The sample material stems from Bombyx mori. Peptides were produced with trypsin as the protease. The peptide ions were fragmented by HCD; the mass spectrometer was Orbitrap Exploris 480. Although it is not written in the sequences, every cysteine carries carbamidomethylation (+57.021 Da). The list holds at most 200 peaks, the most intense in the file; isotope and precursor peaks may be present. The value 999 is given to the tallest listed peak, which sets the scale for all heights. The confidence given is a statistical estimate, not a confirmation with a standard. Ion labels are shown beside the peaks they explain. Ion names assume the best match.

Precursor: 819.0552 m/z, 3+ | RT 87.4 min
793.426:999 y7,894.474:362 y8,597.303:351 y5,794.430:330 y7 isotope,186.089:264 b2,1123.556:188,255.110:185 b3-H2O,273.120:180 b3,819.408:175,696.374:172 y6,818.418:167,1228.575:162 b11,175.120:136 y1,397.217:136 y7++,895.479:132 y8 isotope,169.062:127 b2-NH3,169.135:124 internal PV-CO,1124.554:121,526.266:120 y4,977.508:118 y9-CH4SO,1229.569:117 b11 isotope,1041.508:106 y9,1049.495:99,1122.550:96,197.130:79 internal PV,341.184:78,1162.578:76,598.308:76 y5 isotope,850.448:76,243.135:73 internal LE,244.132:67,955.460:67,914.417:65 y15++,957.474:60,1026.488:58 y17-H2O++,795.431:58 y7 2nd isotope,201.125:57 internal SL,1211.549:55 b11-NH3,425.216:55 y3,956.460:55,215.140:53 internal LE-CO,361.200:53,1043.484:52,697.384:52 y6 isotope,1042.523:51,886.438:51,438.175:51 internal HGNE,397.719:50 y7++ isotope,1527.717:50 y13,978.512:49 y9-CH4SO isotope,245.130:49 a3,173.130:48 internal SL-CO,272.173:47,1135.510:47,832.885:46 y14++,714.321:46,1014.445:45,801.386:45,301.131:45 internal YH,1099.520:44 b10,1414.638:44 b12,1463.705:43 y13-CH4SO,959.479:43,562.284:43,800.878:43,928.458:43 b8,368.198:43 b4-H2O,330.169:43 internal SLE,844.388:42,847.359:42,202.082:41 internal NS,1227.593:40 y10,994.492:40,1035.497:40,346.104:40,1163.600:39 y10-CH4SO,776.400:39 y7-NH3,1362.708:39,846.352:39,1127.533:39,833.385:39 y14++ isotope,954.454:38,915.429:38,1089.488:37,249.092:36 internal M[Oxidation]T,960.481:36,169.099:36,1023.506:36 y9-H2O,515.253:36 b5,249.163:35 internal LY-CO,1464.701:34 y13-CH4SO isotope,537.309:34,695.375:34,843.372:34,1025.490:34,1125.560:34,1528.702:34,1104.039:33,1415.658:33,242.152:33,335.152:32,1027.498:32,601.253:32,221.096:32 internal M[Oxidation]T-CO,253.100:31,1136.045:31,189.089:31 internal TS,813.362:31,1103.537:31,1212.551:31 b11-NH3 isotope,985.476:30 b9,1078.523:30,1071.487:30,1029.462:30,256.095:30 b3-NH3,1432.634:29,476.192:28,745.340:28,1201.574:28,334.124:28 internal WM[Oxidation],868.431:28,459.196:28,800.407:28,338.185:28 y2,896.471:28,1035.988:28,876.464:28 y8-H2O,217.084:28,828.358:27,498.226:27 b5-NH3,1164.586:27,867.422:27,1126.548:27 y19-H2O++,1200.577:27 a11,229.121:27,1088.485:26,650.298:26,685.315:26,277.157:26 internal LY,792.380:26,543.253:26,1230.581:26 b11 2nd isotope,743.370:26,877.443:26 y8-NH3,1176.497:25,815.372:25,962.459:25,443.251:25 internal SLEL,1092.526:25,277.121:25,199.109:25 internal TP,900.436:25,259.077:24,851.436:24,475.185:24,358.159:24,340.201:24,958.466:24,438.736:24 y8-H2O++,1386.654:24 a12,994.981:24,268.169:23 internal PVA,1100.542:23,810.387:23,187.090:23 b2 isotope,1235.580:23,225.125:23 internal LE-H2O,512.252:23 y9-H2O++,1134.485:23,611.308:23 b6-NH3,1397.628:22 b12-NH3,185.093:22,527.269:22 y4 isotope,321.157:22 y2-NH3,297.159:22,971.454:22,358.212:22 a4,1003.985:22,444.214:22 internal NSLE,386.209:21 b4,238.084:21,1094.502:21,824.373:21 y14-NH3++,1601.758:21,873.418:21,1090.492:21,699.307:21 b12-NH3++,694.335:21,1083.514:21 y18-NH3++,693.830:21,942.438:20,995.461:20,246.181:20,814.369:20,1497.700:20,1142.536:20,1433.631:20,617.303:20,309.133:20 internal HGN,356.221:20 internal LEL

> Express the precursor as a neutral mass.
2454.144 Da, the result of (m/z minus 1.00728) times 3.

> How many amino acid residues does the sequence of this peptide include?
Number of residues: 21.

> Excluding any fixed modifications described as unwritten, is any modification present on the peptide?
Yes, record oxidation on M13.

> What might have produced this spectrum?
ANSLELYHGNEWM[Oxidation]TPVATSYR [confident, 99%]
Likely also present: SESGQDLEIEIQPASGDSAYQVK (3+), giving b2 = 217.084 | y2 = 246.181 | y4 = 537.309 | y6 = 695.375 | b8 = 846.352 | y8 = 867.422 | y9 = 954.454 | y10 = 1025.490 | b10 = 1088.485 | y11 = 1122.550 | b11 = 1201.574